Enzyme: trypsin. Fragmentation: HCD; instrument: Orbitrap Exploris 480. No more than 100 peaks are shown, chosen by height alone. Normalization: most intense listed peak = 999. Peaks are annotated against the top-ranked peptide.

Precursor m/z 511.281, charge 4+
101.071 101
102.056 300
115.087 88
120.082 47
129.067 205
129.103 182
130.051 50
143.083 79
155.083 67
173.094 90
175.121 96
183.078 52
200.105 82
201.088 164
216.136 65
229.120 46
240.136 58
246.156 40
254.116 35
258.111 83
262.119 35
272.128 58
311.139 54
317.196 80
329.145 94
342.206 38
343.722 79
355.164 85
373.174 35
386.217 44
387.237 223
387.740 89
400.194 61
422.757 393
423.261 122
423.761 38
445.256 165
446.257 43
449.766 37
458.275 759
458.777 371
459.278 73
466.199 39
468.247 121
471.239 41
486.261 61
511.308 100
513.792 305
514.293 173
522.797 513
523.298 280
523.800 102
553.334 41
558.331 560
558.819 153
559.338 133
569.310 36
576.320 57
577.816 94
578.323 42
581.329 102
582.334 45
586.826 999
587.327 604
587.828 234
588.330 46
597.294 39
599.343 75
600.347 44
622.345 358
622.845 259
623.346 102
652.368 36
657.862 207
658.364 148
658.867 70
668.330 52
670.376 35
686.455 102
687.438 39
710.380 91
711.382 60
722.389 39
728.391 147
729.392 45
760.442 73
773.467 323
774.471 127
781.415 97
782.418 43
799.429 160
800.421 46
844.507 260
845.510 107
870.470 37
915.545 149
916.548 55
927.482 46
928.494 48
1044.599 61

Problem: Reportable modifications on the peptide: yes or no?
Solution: No reportable modification.

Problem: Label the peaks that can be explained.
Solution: 586.83 = y12++, 458.28 = y9++, 587.33 = y12++ iso1, 558.33 = y5, 522.80 = y10++, 422.76 = y8++, 458.78 = y9++ iso1, 622.35 = y13++, 773.47 = y7, 513.79 = y10-H2O++, 102.06 = a1, 523.30 = y10++ iso1, 844.51 = y8, 622.85 = y13++ iso1, 587.83 = y12++ iso2, 387.24 = y7++, 657.86 = y14++, 129.07 = internal-AG, 514.29 = y10-H2O++ iso1, 445.26 = y4, 201.09 = internal-EA, 799.43 = b7, 915.55 = y9, 658.36 = y14++ iso1, 728.39 = b6, 559.34 = y5 iso1, 774.47 = y7 iso1, 423.26 = y8++ iso1, 468.25 = b4-H2O, 845.51 = y8 iso1, 623.35 = y13++ iso2, 523.80 = y10++ iso2, 581.33 = b5-H2O, 101.07 = imm(Q), 781.42 = b7-H2O, 175.12 = y1, 577.82 = y12-H2O++, 329.15 = internal-EAAG, 710.38 = b6-H2O, 173.09 = internal-EA-CO, 387.74 = y7++ iso1, 115.09 = internal-AA-CO, 355.16 = b3-H2O, 258.11 = internal-GAE, 200.11 = internal-QA, 317.20 = y3, 343.72 = y6++, 143.08 = internal-AA, 599.34 = b5, 459.28 = y9++ iso2, 658.87 = y14++ iso2, 216.14 = internal-SK, 486.26 = b4, 1044.60 = y10, 711.38 = b6-H2O iso1, 240.14 = b2-H2O, 272.13 = internal-EAA, 916.55 = y9 iso1, 183.08 = internal-EA-H2O, 229.12 = internal-DL, 927.48 = b9, 588.33 = y12++ iso3, 582.33 = b5-H2O iso1, 729.39 = b6 iso1, 600.35 = b5 iso1, 782.42 = b7-H2O iso1, 446.26 = y4 iso1, 246.16 = y2, 722.39 = y15++, 342.21 = internal-DLL, 423.76 = y8++ iso2, 870.47 = b8, 449.77 = y9-NH3++, 373.17 = b3, 254.12 = internal-EAA-H2O

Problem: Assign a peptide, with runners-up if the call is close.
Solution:
1) EKDLLEAAGAEAASKLQAAR (prob. 99%)

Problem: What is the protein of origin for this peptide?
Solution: ATP synthase subunit b (atpF, A0A4P6HQP9, Solidesulfovibrio carbinolicus), residues 88 to 107.

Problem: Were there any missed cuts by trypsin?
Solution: The missed-cleavage count is 2, with no cut after K2 and K15.

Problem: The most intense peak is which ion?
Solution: Assignment for m/z 586.826: y12++, i.e. the last 12 residues (GAEAASKLQAAR), charge 2+.

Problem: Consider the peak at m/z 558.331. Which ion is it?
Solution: Peak at m/z 558.331, assigned y5: the last 5 residues (LQAAR), charge 1+.